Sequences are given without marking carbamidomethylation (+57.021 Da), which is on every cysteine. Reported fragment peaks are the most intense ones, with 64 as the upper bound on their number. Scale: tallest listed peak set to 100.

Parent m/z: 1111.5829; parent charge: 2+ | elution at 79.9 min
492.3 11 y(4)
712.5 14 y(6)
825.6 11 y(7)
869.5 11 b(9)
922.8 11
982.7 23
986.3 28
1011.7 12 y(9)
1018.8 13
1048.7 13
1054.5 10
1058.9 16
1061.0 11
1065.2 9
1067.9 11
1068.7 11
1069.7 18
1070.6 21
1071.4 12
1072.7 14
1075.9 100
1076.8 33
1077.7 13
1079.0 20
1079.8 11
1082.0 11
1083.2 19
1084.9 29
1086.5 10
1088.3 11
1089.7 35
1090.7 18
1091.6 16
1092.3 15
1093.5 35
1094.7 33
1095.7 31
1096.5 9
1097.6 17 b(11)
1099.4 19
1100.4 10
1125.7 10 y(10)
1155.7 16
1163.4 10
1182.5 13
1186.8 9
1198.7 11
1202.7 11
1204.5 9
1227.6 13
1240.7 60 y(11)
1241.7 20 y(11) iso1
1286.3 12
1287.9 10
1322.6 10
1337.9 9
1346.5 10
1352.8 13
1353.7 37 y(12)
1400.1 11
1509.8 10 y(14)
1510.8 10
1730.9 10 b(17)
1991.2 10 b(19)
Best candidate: LGDAVEQGVIN(deam)NSVLGYFIGR (80%); or LGDAVEQGVINN(deam)SVLGYFIGR (10%)
The site of the modification is ambiguous.
Species: Mus musculus | Observed mass: 2221.151 Da

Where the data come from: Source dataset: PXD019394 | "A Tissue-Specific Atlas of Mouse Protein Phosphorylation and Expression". Sample: Mus musculus. Sample details: run type: fraction series; material: brain; extract: whole proteome, in-gel tryptic digest; fraction: 6. The proteins underwent trypsin digestion. The peptide ions were fragmented by CID; the mass spectrometer was LTQ Orbitrap. The fragment scans are low resolution (about ±0.5 m/z).